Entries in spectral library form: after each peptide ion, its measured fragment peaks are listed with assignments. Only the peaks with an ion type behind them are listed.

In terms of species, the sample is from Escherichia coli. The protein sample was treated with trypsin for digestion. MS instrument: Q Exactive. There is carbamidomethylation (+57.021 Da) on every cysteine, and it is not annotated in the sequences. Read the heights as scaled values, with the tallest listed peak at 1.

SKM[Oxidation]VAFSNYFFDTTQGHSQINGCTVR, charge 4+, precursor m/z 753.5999
120.081, 1.000 [F immonium] / 136.076, 0.728 [Y immonium] / 175.119, 0.141 [y1] / 202.082, 0.136 [int. SN] / 216.134, 0.166 [b2] /
235.107, 0.075 [int. FS] / 263.102, 0.121 [int. FD] / 349.150, 0.066 [int. FSN] / 363.170, 0.066 [b3] / 365.144, 0.073 [int. SNY] /
375.235, 0.122 [y3] / 410.171, 0.076 [int. FFD] / 462.237, 0.080 [b4] / 508.747, 0.100 [y9-H2O(2+)] / 522.744, 0.086 [b9(2+)] /
533.274, 0.151 [b5] / 586.287, 0.186 [y10(2+)] / 592.287, 0.153 [y5] / 614.797, 0.163 [y11(2+)] / 670.313, 0.163 [y12-NH3(2+)] /
678.826, 0.116 [y12(2+)] / 679.327, 0.140 [y12(2+) iso1] / 680.344, 0.163 [b6] / 689.304, 0.081 [y6-NH3] / 706.329, 0.444 [y6] /
720.344, 0.115 [y13-H2O(2+)] / 729.348, 0.279 [y13(2+)] / 767.376, 0.068 [b7] / 770.866, 0.103 [y14-H2O(2+)] / 779.873, 0.440 [y14(2+)] /
819.417, 0.260 [y7] / 828.879, 0.203 [y15-NH3(2+)] / 837.387, 0.755 [y15(2+)] / 881.418, 0.357 [b8] / 901.916, 0.162 [y16-H2O(2+)] /
902.415, 0.356 [y16-NH3(2+)] / 910.921, 0.998 [y16(2+)] / 947.472, 0.264 [y8] / 975.949, 0.081 [y17-NH3(2+)] / 976.445, 0.119 [y17-NH3(2+) iso1] /
980.485, 0.071 [b9-CH4SO] / 984.456, 0.419 [y17(2+)] / 1016.495, 0.078 [y9-H2O] / 1034.505, 0.662 [y9] / 1044.479, 0.255 [b9] /
1171.569, 0.217 [y10] / 1191.550, 0.107 [b10] / 1228.583, 0.491 [y11] / 1356.641, 0.064 [y12]
Assignment confidence: 99%

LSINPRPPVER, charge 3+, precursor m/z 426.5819
112.087, 0.059 [R-NH3 immonium] / 158.092, 0.069 [y1-NH3] / 173.129, 0.476 [a2] / 175.119, 0.608 [y1] / 183.113, 0.055 [b2-H2O] /
201.124, 0.223 [b2] / 228.134, 0.061 [int. IN] / 254.161, 0.120 [int. PR] / 296.196, 0.051 [b3-H2O] / 299.171, 0.074 [y5(2+)] /
315.166, 0.042 [int. SIN] / 474.256, 0.099 [y8-NH3(2+)] / 482.770, 0.289 [y8(2+)] / 539.312, 0.407 [y9(2+)] / 582.828, 1.000 [y10(2+)] /
597.337, 0.312 [y5] / 833.462, 0.095 [y7-NH3]
Assignment confidence: 99%

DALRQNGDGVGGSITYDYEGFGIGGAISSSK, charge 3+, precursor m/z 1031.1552
120.081, 0.066 [F immonium] / 129.102, 0.126 [y1-H2O] / 136.076, 0.285 [Y immonium] / 147.113, 0.080 [y1] / 215.138, 0.065 [int. IT] /
234.145, 0.139 [y2] / 237.124, 0.135 [int. TY-CO] / 251.102, 0.130 [int. YD-CO] / 265.118, 0.093 [int. TY] / 279.097, 0.118 [int. YD] /
293.113, 0.087 [int. YE] / 299.171, 0.086 [int. IGGA] / 321.177, 0.168 [y3] / 350.134, 0.085 [int. YEG] / 380.145, 0.175 [int. TYD] /
390.198, 0.059 [y4-H2O] / 408.208, 0.599 [y4] / 456.257, 0.123 [b4] / 464.217, 0.067 [b9(2+)] / 513.751, 0.054 [b10(2+)] /
521.292, 0.224 [y5] / 584.316, 0.065 [b5] / 592.329, 0.110 [y6] / 605.283, 0.090 [b13-H2O(2+)] / 649.352, 0.198 [y7] /
698.360, 0.116 [b6] / 706.373, 1.000 [y8] / 712.349, 0.087 [b15-H2O(2+)] / 755.382, 0.069 [b7] / 819.457, 0.200 [y9] /
852.400, 0.054 [b8-H2O] / 870.406, 0.388 [b8] / 876.478, 0.626 [y10] / 927.427, 0.309 [b9] / 998.501, 0.287 [a10] /
1023.549, 0.185 [y11] / 1026.497, 0.490 [b10] / 1080.567, 0.525 [y12] / 1083.517, 0.178 [b11] / 1140.538, 0.148 [b12] /
1199.577, 0.053 [a13] / 1209.604, 0.170 [y13] / 1227.570, 0.258 [b13] / 1312.660, 0.226 [a14] / 1340.656, 0.200 [b14] /
1372.675, 0.095 [y14] / 1373.679, 0.096 [y14 iso1] / 1423.691, 0.082 [b15-H2O] / 1441.702, 0.123 [b15] / 1487.701, 0.105 [y15] /
1576.764, 0.058 [a16] / 1604.767, 0.095 [b16] / 1650.763, 0.080 [y16] / 1719.791, 0.171 [b17] / 1751.810, 0.085 [y17]
Assignment confidence: 99%

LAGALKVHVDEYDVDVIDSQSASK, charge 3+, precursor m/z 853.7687
129.102, 0.397 [y1-H2O] / 136.076, 0.219 [Y immonium] / 147.112, 0.198 [y1] / 157.133, 0.542 [a2] / 185.129, 0.544 [b2] /
200.103, 0.289 [int. AGA] / 215.102, 0.230 [int. VD] / 237.134, 0.288 [int. VH] / 242.150, 0.411 [b3] / 285.192, 0.316 [a4] /
305.182, 0.264 [y3] / 313.187, 0.251 [b4] / 392.214, 0.578 [y4] / 502.798, 0.621 [b10(2+)] / 567.320, 0.463 [b11(2+)] /
607.305, 0.619 [y6] / 648.853, 0.353 [b12(2+)] / 706.365, 0.416 [b13(2+)] / 722.331, 0.912 [y7] / 813.415, 0.288 [b15(2+)] /
813.910, 0.400 [b15(2+) iso1] / 835.415, 1.000 [y8] / 934.488, 0.524 [y9] / 1031.507, 0.279 [y10-H2O] / 1049.512, 0.880 [y10]
Assignment confidence: 99%

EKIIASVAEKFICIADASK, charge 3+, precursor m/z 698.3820
129.102, 0.873 [y1-H2O] / 147.113, 0.131 [y1] / 199.180, 0.146 [int. II-CO] / 201.087, 0.060 [int. AE] / 216.133, 0.047 [y2-H2O] /
227.175, 0.073 [int. II] / 234.145, 0.204 [y2] / 240.134, 1.000 [b2-H2O] / 254.149, 0.058 [int. IAS-H2O] / 258.145, 0.354 [b2] /
272.160, 0.078 [int. IAS] / 274.121, 0.061 [int. IC] / 305.182, 0.217 [y3] / 329.181, 0.146 [int. AEK] / 343.233, 0.064 [a3] /
345.157, 0.067 [int. CIA] / 353.218, 0.430 [b3-H2O] / 371.228, 0.484 [b3] / 385.245, 0.051 [int. IIAS] / 420.208, 0.175 [y4] /
460.187, 0.063 [int. CIAD] / 466.303, 0.100 [b4-H2O] / 484.312, 0.100 [b4] / 491.244, 0.212 [y5] / 537.339, 0.077 [b5-H2O] /
555.350, 0.052 [b5] / 576.807, 0.078 [y10(2+)] / 604.328, 0.110 [y6] / 641.328, 0.063 [y11(2+)] / 676.847, 0.162 [y12(2+)] /
692.374, 0.057 [p-H2O(3+)] / 726.380, 0.126 [y13(2+)] / 746.343, 0.050 [y7-H2O] / 764.360, 0.462 [y7] / 769.897, 0.310 [y14(2+)] /
805.417, 0.460 [y15(2+)] / 861.958, 0.435 [y16(2+)] / 877.443, 0.328 [y8] / 909.497, 0.083 [y17-H2O(2+)] / 918.500, 0.423 [y17(2+)] /
1024.512, 0.450 [y9] / 1152.604, 0.210 [y10] / 1281.650, 0.128 [y11] / 1352.689, 0.212 [y12]
Assignment confidence: 99%